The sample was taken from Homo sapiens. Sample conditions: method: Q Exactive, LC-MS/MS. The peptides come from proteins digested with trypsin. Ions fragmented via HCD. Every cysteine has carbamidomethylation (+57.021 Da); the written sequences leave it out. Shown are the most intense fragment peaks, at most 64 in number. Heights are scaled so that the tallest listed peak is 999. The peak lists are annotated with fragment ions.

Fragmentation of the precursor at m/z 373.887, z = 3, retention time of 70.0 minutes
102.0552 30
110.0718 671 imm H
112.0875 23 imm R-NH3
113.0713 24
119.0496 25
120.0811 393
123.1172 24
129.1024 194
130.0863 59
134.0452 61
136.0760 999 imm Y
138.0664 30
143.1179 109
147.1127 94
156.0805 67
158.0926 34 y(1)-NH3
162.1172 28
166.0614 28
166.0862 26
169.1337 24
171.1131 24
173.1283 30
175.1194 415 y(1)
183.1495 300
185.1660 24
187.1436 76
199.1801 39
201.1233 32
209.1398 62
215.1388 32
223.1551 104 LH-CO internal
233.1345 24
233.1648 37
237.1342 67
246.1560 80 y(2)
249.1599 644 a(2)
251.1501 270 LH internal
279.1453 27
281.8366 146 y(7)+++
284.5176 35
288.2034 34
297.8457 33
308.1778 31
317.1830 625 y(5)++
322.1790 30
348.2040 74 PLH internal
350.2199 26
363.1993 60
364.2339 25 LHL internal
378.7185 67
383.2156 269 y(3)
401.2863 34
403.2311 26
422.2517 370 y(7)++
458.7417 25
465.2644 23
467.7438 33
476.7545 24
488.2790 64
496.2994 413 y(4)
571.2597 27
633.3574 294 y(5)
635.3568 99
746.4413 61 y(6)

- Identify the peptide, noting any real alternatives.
  YIPLHLHAR, high